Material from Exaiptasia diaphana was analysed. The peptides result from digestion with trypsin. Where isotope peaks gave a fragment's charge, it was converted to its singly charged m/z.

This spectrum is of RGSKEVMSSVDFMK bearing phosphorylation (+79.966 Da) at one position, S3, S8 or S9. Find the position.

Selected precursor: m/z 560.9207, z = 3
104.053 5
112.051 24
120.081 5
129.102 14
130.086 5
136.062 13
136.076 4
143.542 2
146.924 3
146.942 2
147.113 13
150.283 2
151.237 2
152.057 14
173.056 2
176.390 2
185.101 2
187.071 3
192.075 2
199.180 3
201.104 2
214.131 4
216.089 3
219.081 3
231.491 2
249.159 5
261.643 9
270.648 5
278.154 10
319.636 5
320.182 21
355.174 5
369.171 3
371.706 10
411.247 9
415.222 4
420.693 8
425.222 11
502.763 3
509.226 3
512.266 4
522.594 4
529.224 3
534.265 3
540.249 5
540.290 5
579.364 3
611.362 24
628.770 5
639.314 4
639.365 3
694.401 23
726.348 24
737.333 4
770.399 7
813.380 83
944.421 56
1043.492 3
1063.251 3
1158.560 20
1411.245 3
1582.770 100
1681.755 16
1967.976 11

Looking at b5^2 at 319.636, y7 at 813.380 and y8 at 944.421, the match is with S3, not with S8. Putting the modification on S3 matches y6 at 726.348, y7 at 813.380 and y8 at 944.421; putting it on S9 does not. It is on S3, making the peptide RGS(ph)KEVMSSVDFMK.

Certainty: high, 99%
Matched peaks:
104.053: imm. M
120.081: imm. F
129.102: y1-18
130.086: y1-17
147.113: y1
214.131: b2
219.081: int. MS
270.648: b5-98^2
278.154: y2
319.636: b5^2
320.182: b6-98^2
369.171: b6^2
411.247: b4-98
425.222: y3
509.226: b4
540.249: y4
540.290: b5-98
628.770: b11^2
639.314: y5
726.348: y6
737.333: b6
770.399: b7-98
813.380: y7
944.421: y8
1043.492: y9
1158.560: b11-98